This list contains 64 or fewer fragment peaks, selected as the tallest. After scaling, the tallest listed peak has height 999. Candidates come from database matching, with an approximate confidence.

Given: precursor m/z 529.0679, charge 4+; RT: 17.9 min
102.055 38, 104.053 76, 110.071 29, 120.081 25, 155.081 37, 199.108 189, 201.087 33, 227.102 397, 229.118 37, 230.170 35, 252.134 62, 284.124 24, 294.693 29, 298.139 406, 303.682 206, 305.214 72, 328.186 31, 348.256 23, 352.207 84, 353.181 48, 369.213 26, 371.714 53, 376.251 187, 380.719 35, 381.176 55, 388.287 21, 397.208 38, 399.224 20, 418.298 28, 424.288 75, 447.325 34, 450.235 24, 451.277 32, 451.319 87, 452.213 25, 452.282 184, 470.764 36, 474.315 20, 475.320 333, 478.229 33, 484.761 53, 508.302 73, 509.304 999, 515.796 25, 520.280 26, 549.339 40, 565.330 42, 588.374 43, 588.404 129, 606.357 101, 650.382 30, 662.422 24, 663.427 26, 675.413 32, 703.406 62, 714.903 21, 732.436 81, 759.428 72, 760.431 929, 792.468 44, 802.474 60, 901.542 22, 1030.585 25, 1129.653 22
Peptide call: [+304.2071]-AVIPEAVVEVVDHK[+304.2071] (near certain, 99%)
Mods: a TMTpro tag on the N-terminus and a TMTpro tag on K14
Theoretical neutral mass: 2112.2440 Da
Precursor error: -0.7 ppm
Cleavages seen: 12 of 13
Observed mass: 2112.242 Da
Stretches of unproven order: A6-V7
Fragment assignments: 298.139 [internal PEA]; 475.320 [b2]; 376.251 [b1]; 588.404 [b3]; 606.357 [y8-NH3^2+]; 451.319 [y1]; 352.207 [y3^2+]; 305.214 [tag ion]; 703.406 [y3]; 802.474 [y4]; 588.374 [y2]; 565.330 [y7^2+]; 102.055 [imm E]; 397.208 [internal PEAV]; 447.325 [a2]; 451.277 [y5^2+]; 328.186 [internal VVE]; 650.382 [y9^2+]; 110.071 [imm H]; 294.693 [y2^2+]; 515.796 [y6^2+]; 1030.585 [y6]; 348.256 [a1]; 901.542 [y5]; 1129.653 [y7]; 714.903 [y10^2+]; 399.224 [internal EAVV]

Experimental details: The biological material was derived from Mus musculus. Recorded for this sample: material: hematopoietic progenitor cells; extract: total proteome; mixed genotypes: Csnk1a1 wild type, heterozygous floxed, haploinsufficient, E98V mutant; fraction: 28. The digest was prepared with trypsin. The fragmentation method was HCD, and the measurements were made on Orbitrap Exploris 480.